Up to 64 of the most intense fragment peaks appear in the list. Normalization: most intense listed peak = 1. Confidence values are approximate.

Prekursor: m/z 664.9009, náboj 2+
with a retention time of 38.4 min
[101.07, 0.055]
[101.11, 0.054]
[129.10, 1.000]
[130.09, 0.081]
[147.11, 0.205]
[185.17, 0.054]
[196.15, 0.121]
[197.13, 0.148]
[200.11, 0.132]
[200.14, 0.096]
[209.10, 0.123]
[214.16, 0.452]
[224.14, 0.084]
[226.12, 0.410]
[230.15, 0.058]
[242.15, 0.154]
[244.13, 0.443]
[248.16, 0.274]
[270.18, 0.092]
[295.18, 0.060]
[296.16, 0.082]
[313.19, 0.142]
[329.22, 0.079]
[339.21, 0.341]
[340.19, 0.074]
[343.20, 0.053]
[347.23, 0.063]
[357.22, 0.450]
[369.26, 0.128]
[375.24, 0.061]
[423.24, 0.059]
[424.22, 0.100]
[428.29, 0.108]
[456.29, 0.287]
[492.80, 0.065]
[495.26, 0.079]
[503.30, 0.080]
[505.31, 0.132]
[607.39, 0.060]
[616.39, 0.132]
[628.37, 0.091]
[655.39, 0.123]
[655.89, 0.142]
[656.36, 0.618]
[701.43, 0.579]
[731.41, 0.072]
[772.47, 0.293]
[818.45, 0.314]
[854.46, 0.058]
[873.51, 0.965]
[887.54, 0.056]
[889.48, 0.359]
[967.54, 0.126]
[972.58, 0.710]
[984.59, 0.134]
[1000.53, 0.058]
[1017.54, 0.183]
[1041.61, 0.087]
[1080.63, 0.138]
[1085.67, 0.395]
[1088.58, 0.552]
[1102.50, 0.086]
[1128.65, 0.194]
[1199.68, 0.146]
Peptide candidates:
1) DKLVTAPVGTSLK (0.99)
Modified residues: none; Calculated monoisotopic mass: 1327.7711 Da; Precursor mass error: +12.1 ppm; Explained intensity: 53%; Backbone bonds with an ion: 9 of 12; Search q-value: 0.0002; Species: Carnobacterium divergens; Observed mass: 1327.787 Da; Residues whose order the peaks leave open: P7-V8, G9-T10, S11-L12
Peaks accounted for:
129.10: y1-H2O
873.51: y9
972.58: y10
701.43: y7
357.22: b3
244.13: b2
226.12: b2-H2O
1085.67: y11
339.21: b3-H2O
772.47: y8
456.29: b4
147.11: y1
197.13: int(PV)
505.31: y5
428.29: a4
628.37: b6
130.09: y1-NH3
329.22: a3
340.19: b3-NH3
347.23: y3
607.39: y12++
101.11: Imm-K
Probable co-eluting peptide: QIAQASDIQLSR (2+, m/z 665.37): b2 242.15, b3 313.19, y3 375.24, y4 503.30, y5 616.39, y6 731.41, y7 818.45, y8 889.48, y9 1017.54, y10 1088.58

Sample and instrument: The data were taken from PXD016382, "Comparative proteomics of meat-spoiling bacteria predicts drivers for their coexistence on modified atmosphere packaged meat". Proteins were digested with trypsin. For these measurements the instrument was Q Exactive HF-X and fragmentation was done by HCD.